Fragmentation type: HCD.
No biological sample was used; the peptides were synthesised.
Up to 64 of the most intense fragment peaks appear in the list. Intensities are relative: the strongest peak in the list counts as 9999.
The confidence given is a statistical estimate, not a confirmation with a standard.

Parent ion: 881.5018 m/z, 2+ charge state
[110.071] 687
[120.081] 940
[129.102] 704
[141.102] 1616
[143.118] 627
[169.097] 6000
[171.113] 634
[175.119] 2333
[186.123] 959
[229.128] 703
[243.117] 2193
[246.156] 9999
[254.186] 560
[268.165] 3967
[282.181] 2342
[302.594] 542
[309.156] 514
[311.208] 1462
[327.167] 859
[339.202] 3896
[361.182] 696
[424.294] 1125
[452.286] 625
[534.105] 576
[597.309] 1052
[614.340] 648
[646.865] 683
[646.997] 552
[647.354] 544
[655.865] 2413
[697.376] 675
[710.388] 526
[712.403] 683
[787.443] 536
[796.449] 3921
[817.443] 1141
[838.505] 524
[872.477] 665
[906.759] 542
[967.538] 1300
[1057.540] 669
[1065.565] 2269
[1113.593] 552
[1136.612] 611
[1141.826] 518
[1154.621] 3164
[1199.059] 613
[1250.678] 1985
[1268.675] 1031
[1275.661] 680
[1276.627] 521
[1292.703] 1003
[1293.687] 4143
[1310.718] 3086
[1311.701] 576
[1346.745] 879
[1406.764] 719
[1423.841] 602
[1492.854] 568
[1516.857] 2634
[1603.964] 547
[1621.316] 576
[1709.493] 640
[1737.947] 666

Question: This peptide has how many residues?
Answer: Number of residues: 17.

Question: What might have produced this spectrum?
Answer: GLPALPTQSGLLPRDAR, confident

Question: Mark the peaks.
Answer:
y1: 175.119
y2: 246.156
y3: 361.182
y5: 614.340
y12: 1310.718
y12(2+): 655.865
y13(2+): 712.403
y15(2+): 796.449
b2: 171.113
b3: 268.165
b4: 339.202
b5: 452.286
b15: 1516.857
y2-17: 229.128
y5-17: 597.309
y6-17: 710.388
y9-17: 967.538
y12-18: 1292.703
y12-17: 1293.687
y12-17(2+): 647.354
y13-17: 1406.764
y15-18(2+): 787.443
a2: 143.118
a4: 311.208
a5: 424.294
PA-28 internal: 141.102
PA internal: 169.097
LPA internal: 282.181
PTQ-18 internal: 309.156
PTQ internal: 327.167